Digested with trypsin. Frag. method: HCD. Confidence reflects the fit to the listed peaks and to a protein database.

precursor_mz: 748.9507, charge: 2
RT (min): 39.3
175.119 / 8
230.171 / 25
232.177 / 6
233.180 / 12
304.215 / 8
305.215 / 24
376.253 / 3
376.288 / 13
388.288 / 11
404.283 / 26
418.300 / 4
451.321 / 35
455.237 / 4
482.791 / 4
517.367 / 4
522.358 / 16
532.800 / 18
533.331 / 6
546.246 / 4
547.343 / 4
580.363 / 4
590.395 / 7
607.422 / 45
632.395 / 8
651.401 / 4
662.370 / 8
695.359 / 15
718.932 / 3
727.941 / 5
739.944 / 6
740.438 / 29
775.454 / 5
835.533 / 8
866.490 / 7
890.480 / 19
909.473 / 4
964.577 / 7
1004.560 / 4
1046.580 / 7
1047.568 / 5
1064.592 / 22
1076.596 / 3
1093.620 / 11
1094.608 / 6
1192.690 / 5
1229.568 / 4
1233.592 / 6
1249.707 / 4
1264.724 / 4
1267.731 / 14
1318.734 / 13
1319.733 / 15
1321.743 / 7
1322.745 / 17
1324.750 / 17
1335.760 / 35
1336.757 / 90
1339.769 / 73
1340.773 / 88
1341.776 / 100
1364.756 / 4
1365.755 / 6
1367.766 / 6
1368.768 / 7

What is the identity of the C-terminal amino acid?
Lysine, written K.

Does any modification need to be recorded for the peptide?
Yes, record a TMTpro tag on the N-terminus and a TMTpro tag on K7.

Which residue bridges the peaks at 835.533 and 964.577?
Delta = 129.044; match: glutamate (E) (residue mass 129.043).

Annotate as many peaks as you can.
ion	m/z
y1	451.321
y2	607.422
y4	835.533
y5	964.577
y5(2+)	482.791
y6	1093.620
b1	404.283
b2	533.331
b3	662.370
b4	775.454
b5	890.480
b6	1046.580
y2-NH3	590.395
y6-NH3	1076.596
a1	376.288
parent-H2O(2+)	739.944
parent-NH3(2+)	740.438
whole tag	305.215

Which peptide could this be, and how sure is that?
[TMTpro]-VEELDRK[TMTpro]
Est. probability: 99%
Other contenders: none in contention

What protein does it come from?
Structural maintenance of chromosomes protein 3 (SMC3, Q9UQE7, Homo sapiens), residues 448 to 454.